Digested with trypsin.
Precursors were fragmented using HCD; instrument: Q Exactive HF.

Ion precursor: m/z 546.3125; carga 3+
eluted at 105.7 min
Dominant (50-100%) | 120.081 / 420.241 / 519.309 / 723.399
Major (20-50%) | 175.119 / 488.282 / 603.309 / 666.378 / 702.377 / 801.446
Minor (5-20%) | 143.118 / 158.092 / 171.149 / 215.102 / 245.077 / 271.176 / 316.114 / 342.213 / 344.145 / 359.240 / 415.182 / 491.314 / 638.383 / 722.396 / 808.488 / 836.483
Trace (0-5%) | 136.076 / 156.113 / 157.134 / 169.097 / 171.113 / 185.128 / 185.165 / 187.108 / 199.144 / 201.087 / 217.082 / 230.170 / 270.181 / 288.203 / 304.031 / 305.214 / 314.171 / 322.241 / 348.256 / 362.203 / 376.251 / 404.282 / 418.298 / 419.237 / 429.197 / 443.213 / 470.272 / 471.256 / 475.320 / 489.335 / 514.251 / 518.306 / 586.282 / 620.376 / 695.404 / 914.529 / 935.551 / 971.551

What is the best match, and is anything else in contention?
(+304.21)-DVFGIVVDEAIR, probability 99%

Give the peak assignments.
723.40 [b4+], 420.24 [b1+], 120.08 [F immonium], 519.31 [b2+], 488.28 [y4+], 702.38 [y6+], 603.31 [y5+], 175.12 [y1+], 801.45 [y7+], 666.38 [b3+], 359.24 [y3+], 836.48 [b5+], 316.11 [DEA internal], 171.15 [VV-CO internal], 245.08 [DE internal], 271.18 [y2-NH3+], 808.49 [a5+], 491.31 [a2+], 415.18 [VDEA internal], 215.10 [VD internal], 638.38 [a3+], 143.12 [GI-CO internal], 158.09 [y1-NH3+], 344.15 [VDE internal], 342.21 [y3-NH3+], 288.20 [y2+], 157.13 [AI-CO internal], 971.55 [y9+], 470.27 [y4-H2O+], 305.21 [tag ion], 314.17 [VVD internal], 185.13 [AI internal], 201.09 [EA internal], 199.14 [VV internal], 695.40 [a4+], 217.08 [DE-CO internal], 586.28 [y5-NH3+], 187.11 [VD-CO internal], 171.11 [GI internal], 914.53 [y8+], 429.20 [DEAI internal], 471.26 [y4-NH3+], 935.55 [b6+], 443.21 [VVDE internal], 270.18 [GIV internal]

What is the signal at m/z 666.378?
m/z 666.378, ion b3+, the first 3 residues (DVF), charge 1+.

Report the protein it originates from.
Cysteine sulfinic acid decarboxylase (Csad, Q64611), residues 23 to 34; it is shared, with other genes numbering 1.